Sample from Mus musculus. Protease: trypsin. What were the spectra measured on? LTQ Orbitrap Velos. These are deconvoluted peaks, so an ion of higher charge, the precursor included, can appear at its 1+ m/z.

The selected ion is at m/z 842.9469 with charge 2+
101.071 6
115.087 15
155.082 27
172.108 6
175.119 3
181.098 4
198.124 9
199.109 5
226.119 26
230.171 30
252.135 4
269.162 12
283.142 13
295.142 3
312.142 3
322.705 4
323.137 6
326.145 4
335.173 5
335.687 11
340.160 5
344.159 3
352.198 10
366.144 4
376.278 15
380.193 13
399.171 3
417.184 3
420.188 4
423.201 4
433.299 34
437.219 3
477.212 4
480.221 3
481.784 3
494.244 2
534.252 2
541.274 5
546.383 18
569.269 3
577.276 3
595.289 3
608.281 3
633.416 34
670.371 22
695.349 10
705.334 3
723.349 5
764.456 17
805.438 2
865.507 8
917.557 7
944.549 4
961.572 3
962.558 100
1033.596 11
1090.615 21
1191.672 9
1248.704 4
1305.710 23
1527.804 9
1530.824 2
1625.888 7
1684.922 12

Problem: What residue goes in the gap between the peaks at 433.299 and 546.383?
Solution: The step is 113.084; leucine or isoleucine (L/I) has residue mass 113.084 and matches it.

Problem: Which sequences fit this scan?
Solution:
  PGPQGGTGAPTMSLGK[+229.1629] (near certain, 99%)

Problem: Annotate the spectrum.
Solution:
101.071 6 imm. Q
115.087 15 n/a
155.082 27 b2
172.108 6 n/a
175.119 3 n/a
181.098 4 int(PT-18)
198.124 9 int(PQ-28)
199.109 5 int(PT)
226.119 26 int(PQ)
230.171 30 cleaved tag
252.135 4 b3
269.162 12 n/a
283.142 13 int(GPQ)
295.142 3 n/a
312.142 3 n/a
322.705 4 n/a
323.137 6 n/a
326.145 4 n/a
335.173 5 n/a
335.687 11 n/a
340.160 5 int(GPQG)
344.159 3 int(QGGT)
352.198 10 a4
366.144 4 n/a
376.278 15 y1
380.193 13 b4
399.171 3 n/a
417.184 3 int(PTMS)
420.188 4 b5-17
423.201 4 n/a
433.299 34 y2
437.219 3 b5
477.212 4 b6-17
480.221 3 n/a
481.784 3 n/a
494.244 2 b6
534.252 2 n/a
541.274 5 n/a
546.383 18 y3
569.269 3 n/a
577.276 3 b7-18
595.289 3 b7
608.281 3 n/a
633.416 34 y4
670.371 22 n/a
695.349 10 a9
705.334 3 b9-18
723.349 5 b9
764.456 17 y5
805.438 2 n/a
865.507 8 y6
917.557 7 n/a
944.549 4 y7-18
961.572 3 n/a
962.558 100 y7
1033.596 11 y8
1090.615 21 y9
1191.672 9 y10
1248.704 4 y11
1305.710 23 y12
1527.804 9 n/a
1530.824 2 y14
1625.888 7 n/a
1684.922 12 n/a

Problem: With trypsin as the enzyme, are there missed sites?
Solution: No missed sites.